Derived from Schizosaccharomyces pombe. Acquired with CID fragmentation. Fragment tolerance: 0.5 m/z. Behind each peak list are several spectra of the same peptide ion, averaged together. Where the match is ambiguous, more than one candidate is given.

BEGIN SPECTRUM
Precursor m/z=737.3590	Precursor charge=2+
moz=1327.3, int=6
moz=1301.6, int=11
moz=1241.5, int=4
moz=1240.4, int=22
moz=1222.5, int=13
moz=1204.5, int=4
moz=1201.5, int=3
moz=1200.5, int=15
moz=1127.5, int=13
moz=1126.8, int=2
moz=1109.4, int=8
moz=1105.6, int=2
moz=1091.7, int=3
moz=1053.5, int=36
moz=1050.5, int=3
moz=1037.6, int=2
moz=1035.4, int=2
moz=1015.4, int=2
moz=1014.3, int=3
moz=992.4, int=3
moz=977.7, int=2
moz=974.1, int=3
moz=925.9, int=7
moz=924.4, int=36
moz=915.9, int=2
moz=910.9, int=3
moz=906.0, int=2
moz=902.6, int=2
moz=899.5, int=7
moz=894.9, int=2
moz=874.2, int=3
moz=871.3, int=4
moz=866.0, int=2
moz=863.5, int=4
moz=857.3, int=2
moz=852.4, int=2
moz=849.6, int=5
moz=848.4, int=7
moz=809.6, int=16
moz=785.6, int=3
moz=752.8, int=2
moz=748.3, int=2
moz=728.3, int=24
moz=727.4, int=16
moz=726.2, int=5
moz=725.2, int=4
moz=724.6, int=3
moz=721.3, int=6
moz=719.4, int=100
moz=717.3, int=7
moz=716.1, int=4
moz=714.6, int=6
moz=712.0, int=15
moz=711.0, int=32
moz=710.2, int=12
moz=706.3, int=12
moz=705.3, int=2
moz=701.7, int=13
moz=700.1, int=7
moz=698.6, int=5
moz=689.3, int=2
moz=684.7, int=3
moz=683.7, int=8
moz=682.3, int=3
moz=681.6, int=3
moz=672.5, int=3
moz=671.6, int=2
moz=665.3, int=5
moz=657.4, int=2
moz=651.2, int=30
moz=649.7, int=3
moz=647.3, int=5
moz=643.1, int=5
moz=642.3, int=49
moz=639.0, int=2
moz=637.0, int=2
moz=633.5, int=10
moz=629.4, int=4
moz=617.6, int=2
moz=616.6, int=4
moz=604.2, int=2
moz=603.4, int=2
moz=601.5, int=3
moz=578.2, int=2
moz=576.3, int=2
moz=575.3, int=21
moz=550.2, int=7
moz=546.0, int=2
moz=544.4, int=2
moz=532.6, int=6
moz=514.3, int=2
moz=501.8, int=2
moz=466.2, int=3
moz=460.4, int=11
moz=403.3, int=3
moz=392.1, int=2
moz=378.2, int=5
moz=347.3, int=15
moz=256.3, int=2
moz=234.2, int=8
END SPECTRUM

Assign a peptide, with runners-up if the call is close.
1. ATTFEDAYDIISK - 99%

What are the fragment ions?
* 234.2 = y2
* 347.3 = y3
* 403.3 = b4-H2O
* 460.4 = y4
* 550.2 = b5
* 575.3 = y5
* 576.3 = y5 isotope
* 642.3 = y11-H2O++
* 647.3 = b6-H2O
* 651.2 = y11++
* 665.3 = b6
* 701.7 = y12++
* 721.3 = y6-NH3
* 728.3 = precursor-H2O++
* 809.6 = y7
* 899.5 = b8
* 924.4 = y8
* 1014.3 = b9
* 1015.4 = b9 isotope
* 1035.4 = y9-H2O
* 1053.5 = y9
* 1109.4 = b10-H2O
* 1127.5 = b10
* 1200.5 = y10
* 1201.5 = y10 isotope
* 1222.5 = b11-H2O
* 1240.4 = b11
* 1241.5 = b11 isotope
* 1301.6 = y11

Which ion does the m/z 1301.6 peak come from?
Assignment for m/z 1301.6: y11, i.e. the last 11 residues (TFEDAYDIISK), charge 1+.

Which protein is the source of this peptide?
E3 ubiquitin-protein ligase pub2 (pub2, Q9UTG2), residues 324 to 336.